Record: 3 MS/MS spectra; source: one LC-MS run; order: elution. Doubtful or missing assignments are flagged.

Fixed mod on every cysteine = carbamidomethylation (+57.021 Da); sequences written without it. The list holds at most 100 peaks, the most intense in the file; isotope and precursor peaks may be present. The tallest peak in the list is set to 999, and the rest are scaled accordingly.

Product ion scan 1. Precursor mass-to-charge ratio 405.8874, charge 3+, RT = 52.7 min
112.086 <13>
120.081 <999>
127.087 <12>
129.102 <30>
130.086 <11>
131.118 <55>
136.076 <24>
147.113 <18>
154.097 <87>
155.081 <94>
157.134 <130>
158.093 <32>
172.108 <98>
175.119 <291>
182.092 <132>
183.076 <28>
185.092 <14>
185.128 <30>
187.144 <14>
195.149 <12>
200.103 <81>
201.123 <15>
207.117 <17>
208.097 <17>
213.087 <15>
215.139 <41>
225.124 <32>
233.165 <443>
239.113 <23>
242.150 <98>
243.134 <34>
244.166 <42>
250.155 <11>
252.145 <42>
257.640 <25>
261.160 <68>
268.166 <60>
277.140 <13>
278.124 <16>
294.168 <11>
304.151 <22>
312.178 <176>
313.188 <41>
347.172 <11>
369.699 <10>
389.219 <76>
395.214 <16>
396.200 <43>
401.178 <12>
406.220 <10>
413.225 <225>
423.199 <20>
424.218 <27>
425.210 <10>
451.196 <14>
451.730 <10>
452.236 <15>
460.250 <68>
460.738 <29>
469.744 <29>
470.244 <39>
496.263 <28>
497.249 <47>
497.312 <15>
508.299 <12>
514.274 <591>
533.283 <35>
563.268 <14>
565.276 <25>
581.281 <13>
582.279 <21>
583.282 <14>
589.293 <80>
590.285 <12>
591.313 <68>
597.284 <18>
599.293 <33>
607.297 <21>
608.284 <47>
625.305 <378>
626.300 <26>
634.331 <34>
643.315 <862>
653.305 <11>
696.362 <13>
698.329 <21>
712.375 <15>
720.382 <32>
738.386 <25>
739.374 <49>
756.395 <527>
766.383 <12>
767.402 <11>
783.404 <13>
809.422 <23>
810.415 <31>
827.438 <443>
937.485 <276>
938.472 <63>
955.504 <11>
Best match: no reliable match

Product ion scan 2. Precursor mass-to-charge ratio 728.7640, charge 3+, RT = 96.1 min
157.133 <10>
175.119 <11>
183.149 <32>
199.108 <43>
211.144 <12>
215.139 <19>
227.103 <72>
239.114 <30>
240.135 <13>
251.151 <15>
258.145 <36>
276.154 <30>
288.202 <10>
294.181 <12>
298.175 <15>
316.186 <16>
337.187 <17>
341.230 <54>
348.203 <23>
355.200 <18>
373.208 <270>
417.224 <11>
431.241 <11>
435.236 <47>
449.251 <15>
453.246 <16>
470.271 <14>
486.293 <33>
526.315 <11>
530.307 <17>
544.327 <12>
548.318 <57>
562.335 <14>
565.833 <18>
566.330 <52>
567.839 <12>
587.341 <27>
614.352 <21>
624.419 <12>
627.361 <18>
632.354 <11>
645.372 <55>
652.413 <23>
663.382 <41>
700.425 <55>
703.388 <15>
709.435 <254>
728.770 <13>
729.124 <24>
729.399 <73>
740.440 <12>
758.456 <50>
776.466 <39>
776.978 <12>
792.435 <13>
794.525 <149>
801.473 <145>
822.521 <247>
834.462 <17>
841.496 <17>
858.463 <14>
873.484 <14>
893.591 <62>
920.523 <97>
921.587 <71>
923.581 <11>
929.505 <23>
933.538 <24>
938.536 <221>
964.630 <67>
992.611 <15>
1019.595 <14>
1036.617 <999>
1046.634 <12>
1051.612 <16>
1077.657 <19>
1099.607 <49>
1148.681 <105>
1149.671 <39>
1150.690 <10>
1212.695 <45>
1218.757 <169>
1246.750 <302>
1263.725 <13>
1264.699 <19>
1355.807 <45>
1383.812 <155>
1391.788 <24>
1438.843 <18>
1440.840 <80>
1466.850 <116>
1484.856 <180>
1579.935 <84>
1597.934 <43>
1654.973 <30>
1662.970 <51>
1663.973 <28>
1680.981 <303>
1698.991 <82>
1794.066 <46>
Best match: no confident match

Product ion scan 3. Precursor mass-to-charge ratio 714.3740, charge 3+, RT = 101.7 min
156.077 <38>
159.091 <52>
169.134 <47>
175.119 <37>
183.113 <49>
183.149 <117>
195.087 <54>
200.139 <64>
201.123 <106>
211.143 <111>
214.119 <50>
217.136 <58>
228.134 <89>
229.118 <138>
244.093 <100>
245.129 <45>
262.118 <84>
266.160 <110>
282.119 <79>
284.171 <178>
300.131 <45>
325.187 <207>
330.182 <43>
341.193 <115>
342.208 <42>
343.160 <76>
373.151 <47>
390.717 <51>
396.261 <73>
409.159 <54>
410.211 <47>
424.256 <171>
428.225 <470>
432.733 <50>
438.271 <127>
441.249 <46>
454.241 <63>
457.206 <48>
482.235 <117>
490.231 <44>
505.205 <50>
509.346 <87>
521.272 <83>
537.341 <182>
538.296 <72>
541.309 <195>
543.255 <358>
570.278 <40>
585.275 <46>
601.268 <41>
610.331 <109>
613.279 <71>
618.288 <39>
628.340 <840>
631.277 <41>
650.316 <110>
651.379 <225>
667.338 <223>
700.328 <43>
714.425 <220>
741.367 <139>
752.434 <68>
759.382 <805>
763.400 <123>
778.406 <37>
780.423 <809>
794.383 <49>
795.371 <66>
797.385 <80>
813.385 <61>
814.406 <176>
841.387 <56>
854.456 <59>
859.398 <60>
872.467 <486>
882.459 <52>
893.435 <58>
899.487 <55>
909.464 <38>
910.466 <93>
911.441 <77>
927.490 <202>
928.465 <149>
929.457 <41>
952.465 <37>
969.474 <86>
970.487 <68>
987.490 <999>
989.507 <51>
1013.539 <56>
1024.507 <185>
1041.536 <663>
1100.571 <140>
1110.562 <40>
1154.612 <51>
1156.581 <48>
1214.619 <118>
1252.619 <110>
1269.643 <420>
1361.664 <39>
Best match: IPMNVNE[+14.0157]SK[+14.0157]IDLMSISGHK (favoured)
Ions assigned: 284.171: y2 +HK, 341.193: y3 +G, 428.225: y4 +S, 541.309: y5 +I, 628.340: y6 +S, 759.382: y7 +M, 872.467: y8 +L, 987.490: y9 +D, 1100.571: y10 +I, 211.143: b2 +IP, 1041.536: b9, 521.272: b9++, 1154.612: b10 +I, 1269.643: b11 +D, 266.160: y2-H2O, 410.211: y4-H2O, 610.331: y6-H2O, 741.367: y7-H2O, 854.456: y8-H2O, 969.474: y9-H2O, 794.383: b7-H2O, 795.371: b7-NH3, 1024.507: b9-NH3, 1252.619: b11-NH3, 183.149: a2, 1013.539: a9, 183.113: internal SI-H2O, 195.087: internal GH, 201.123: internal SI, 214.119: internal NV, 229.118: internal ID, 282.119: internal SGH

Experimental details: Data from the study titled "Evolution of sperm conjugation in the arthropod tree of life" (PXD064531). Recorded for this sample: organism: Lepyronia quadrangularis; material: spermatostyles (pooled from several males); extract: SDS-PAGE gel slice, in-gel tryptic digest; fraction: gel slice 3. Protease for the digest: trypsin. Instrument used: Orbitrap Fusion Lumos.